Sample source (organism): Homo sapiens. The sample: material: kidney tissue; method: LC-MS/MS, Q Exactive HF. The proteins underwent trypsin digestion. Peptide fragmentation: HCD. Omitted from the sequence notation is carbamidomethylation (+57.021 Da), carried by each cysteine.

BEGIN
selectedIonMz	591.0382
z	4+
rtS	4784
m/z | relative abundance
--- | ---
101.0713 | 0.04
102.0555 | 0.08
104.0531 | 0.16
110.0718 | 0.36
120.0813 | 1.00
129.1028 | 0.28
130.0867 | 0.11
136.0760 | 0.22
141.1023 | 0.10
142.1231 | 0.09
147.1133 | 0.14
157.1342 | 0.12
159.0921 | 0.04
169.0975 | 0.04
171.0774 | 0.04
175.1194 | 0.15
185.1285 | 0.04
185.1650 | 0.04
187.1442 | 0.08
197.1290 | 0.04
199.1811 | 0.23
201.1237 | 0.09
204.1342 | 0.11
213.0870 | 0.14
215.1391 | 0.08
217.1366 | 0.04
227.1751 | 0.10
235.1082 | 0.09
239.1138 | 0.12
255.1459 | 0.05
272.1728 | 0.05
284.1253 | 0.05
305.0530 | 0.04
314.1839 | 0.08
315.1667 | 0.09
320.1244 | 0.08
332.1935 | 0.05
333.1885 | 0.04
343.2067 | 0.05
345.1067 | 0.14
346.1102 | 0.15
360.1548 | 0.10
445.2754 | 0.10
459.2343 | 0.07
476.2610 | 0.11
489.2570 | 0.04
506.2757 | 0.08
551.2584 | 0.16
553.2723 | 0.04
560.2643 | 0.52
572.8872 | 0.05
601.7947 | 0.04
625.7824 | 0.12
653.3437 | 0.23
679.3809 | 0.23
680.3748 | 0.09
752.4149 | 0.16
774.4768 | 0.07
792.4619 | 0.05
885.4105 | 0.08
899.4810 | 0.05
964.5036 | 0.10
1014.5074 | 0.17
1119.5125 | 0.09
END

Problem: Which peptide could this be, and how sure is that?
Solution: HTIHIGSGGGSDMFGDISFLQGK
Reliability: 99%

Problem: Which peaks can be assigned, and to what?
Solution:
101.07  Imm-Q
104.05  Imm-M
110.07  Imm-H
120.08  Imm-F
129.10  y1-H2O
130.09  y1-NH3
147.11  y1
187.14  internal TI-CO
197.13  internal TI-H2O
201.12  internal IS
204.13  y2
215.14  internal TI
235.11  internal SF
239.11  b2
314.18  y3-H2O
315.17  y3-NH3
320.12  internal FGD
332.19  y3
445.28  y4
459.23  b10^2
489.26  b4
551.26  b12-H2O^2
560.26  b12^2
625.78  b13^2
679.38  y6
792.46  y7
885.41  b18^2
964.50  y9
1119.51  b12

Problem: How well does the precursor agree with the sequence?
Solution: The m/z should be 591.0378 in theory, so the error is +0.7 ppm.